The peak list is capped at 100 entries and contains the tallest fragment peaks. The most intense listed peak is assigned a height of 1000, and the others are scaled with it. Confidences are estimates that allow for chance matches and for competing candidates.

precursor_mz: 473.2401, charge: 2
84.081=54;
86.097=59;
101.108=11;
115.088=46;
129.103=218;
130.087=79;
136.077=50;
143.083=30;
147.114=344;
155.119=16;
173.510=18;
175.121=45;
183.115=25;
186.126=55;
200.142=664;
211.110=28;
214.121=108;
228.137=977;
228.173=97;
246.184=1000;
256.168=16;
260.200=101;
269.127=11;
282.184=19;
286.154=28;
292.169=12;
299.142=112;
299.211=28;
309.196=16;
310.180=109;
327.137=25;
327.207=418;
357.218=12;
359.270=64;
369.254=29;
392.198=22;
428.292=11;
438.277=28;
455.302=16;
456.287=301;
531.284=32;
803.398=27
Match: not identified
Neutral mass: 944.466 Da

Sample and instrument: organism=Saccharomyces cerevisiae. Sample conditions: method: nano C18 LC, Orbitrap Fusion DDA, label-free. The peptides come from proteins digested with trypsin. Fragmentation mode: HCD.